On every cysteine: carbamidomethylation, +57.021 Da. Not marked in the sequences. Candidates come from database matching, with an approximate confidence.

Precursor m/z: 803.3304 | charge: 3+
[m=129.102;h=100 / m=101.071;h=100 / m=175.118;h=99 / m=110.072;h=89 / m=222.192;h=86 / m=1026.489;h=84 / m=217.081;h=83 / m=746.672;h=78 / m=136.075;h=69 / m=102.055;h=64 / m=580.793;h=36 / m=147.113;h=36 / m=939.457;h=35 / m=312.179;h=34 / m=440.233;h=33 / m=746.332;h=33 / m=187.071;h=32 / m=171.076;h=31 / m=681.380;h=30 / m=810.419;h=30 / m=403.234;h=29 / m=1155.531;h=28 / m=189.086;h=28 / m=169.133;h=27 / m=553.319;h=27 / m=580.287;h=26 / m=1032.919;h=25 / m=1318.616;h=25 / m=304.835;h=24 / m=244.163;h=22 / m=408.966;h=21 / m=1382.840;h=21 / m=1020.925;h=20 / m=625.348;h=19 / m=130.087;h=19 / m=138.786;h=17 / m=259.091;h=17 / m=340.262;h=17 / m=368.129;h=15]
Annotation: 101.071: immonium Q, 175.118: y(1), 110.072: immonium H, 1026.489: y(8), 217.081: b(2), 136.075: immonium Y, 102.055: immonium E, 939.457: y(7), 312.179: y(2), 440.233: y(3), 187.071: internal GE, 681.380: y(5), 810.419: y(6), 1155.531: y(9), 189.086: a(2), 553.319: y(4), 1318.616: y(10), 259.091: internal EE
Top candidate: TDQGGEEEEDYESEEQLQHR (very high)
Precursor error: +0.4 ppm | Matched intensity: 56% | Backbone bonds with an ion: 11 of 19 | Source protein: Ubiquinone biosynthesis protein COQ9, mitochondrial (COQ9, O75208) | Location: 83-102

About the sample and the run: Sample: Homo sapiens. Sample conditions: material: liver tissue; method: LC-MS/MS, Q Exactive HF. The technique used to fragment the peptides was HCD.